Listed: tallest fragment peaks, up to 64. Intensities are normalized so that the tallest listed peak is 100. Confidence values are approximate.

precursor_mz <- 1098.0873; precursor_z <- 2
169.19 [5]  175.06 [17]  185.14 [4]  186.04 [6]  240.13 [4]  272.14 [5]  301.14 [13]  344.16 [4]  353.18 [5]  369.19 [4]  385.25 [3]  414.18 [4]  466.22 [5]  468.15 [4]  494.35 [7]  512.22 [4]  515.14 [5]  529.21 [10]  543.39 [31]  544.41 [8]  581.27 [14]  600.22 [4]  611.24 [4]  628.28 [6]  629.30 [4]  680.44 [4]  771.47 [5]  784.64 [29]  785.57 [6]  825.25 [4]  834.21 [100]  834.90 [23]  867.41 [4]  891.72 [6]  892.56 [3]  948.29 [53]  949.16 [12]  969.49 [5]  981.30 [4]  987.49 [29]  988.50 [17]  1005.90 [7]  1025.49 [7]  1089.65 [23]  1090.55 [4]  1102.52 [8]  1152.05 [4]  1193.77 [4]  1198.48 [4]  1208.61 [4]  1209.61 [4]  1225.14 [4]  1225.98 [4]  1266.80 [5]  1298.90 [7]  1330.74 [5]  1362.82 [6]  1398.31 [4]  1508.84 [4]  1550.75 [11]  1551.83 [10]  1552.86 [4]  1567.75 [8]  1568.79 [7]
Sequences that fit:
1. ANDIDVPAALIDSEIDVLRR, confident
Monoisotopic mass: 2194.1594 Da; Precursor error: +0.3 ppm; Intensity explained: 63%; Bonds covered: 11 of 19; Precursor neutral mass: 2194.160 Da
Fragment ions:
175.06	y1 +R
543.39	y4 +VLR
771.47	y6 +ID
987.49	y8 +SE
1102.52	y9 +D
1567.75	y14
784.64	y14++
834.21	y15++ +V
948.29	y17++ +ID
186.04	b2 +AN
301.14	b3 +D
414.18	b4 +I
529.21	b5 +D
628.28	b6 +V
867.41	b9 +PAA
1208.61	b12 +LID
969.49	y8-H2O
1550.75	y14-NH3
512.22	b5-NH3
611.24	b6-NH3
600.22	a6
544.41	y4 iso1
988.50	y8 iso1
1209.61	b12 iso1
1551.83	y14-NH3 iso1
1568.79	y14 iso1

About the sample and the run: The protein sample was treated with trypsin for digestion. Measured on Orbitrap Fusion (HCD). MS2 resolution: low (0.5 m/z tolerance).